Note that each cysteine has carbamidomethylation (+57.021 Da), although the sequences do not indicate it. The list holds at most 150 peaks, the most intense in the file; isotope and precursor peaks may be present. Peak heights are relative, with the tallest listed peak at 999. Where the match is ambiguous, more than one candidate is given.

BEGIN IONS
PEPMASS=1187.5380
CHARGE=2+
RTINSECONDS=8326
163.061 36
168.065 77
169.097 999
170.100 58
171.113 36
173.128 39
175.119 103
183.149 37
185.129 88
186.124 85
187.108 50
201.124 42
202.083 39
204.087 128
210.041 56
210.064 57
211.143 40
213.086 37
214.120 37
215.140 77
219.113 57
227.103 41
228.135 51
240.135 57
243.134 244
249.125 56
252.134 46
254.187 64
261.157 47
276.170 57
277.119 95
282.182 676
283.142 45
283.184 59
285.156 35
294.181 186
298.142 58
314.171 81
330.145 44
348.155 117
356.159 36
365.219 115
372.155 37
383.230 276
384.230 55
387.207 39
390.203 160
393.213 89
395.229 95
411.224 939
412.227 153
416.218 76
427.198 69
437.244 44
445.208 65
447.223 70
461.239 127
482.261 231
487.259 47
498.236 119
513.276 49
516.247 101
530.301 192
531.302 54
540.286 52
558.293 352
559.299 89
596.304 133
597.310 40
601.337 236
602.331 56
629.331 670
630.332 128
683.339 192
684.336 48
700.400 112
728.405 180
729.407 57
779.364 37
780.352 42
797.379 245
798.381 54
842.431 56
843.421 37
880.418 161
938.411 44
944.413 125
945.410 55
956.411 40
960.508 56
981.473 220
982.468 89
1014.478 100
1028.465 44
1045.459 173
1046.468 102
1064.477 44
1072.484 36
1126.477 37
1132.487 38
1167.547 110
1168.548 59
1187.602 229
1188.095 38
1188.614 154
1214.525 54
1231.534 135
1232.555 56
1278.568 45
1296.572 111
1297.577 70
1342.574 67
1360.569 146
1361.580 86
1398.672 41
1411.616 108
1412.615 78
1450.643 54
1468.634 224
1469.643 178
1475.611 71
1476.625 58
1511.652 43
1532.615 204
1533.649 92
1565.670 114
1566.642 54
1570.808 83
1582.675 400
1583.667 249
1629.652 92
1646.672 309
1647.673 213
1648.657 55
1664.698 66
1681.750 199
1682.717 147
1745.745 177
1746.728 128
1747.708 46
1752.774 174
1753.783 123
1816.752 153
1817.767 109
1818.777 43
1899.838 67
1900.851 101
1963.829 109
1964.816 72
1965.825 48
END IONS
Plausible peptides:
  PALEFAVNGDEWTM(ox)NSNSTFK (prob. 99%)
PTMs: oxidation on M14
Elemental formula: C104H152N26O36S
Calculated monoisotopic mass: 2373.0583 Da
Intensity explained: 74%
Bonds covered: 18 of 20
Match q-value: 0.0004
Precursor neutral mass: 2373.061 Da
Order taken from the database: P1-A2, F20-K21
Explained peaks: b2 = 169.097 | b2 13C = 170.100 | int(AV) = 171.113 | int(AL) = 185.129 | int(VN-CO) = 186.124 | int(NS) = 202.083 | int(VN) = 214.120 | int(LE-CO) = 215.140 | int(FA) = 219.113 | int(LE) = 243.134 | int(TF) = 249.125 | a3 = 254.187 | y2-H2O = 276.170 | int(EF) = 277.119 | b3 = 282.182 | b3 13C = 283.184 | int(AVN) = 285.156 | y2 = 294.181 | int(ALE) = 314.171 | int(EFA-H2O) = 330.145 | int(EFA) = 348.155 | a4 = 383.230 | a4 13C = 384.230 | int(LEF) = 390.203 | b4-H2O = 393.213 | y3 = 395.229 | b4 = 411.224 | b4 13C = 412.227 | int(EFAV) = 447.223 | int(ALEF) = 461.239 | y4 = 482.261 | a5 = 530.301 | a5 13C = 531.302 | b5-H2O = 540.286 | b5 = 558.293 | b5 13C = 559.299 | y5 = 596.304 | y5 13C = 597.310 | a6 = 601.337 | b6 = 629.331 | b6 13C = 630.332 | y6 = 683.339 | y6 13C = 684.336 | a7 = 700.400 | b7 = 728.405 | b7 13C = 729.407 | y7-H2O = 779.364 | y7-NH3 = 780.352 | y7 = 797.379 | y7 13C = 798.381 | b8 = 842.431 | y8-CH4SO = 880.418 | y8 = 944.413 | y8 13C = 945.410 | b10 = 1014.478 | y9 = 1045.459 | y9 13C = 1046.468 | y10-CH4SO = 1167.547 | y10-CH4SO 13C = 1168.548 | y10-NH3 = 1214.525 | y10 = 1231.534 | y11-H2O = 1342.574 | y11 = 1360.569 | y11 13C = 1361.580 | y12-CH4SO = 1411.616 | y12-CH4SO 13C = 1412.615 | y13-CH4SO = 1468.634 | y13-CH4SO 13C = 1469.643 | y12 = 1475.611 | y12 13C = 1476.625 | y13 = 1532.615 | y14-CH4SO = 1582.675 | y14-CH4SO 13C = 1583.667 | y14-NH3 = 1629.652 | y14 = 1646.672 | y14 13C = 1647.673 | y15-CH4SO = 1681.750 | y15 = 1745.745 | y16-CH4SO = 1752.774 | y16-CH4SO 13C = 1753.783 | y17-CH4SO = 1899.838 | y17-CH4SO 13C = 1900.851 | y17 = 1963.829 | y17 13C = 1964.816 | y17 13C2 = 1965.825

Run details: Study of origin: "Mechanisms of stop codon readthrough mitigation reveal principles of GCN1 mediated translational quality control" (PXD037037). Species listed for the study: Caenorhabditis elegans and Homo sapiens. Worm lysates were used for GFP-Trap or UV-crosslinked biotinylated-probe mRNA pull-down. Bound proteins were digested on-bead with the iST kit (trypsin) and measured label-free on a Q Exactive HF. Enzyme used for proteolysis: trypsin. Acquired on Q Exactive HF with HCD.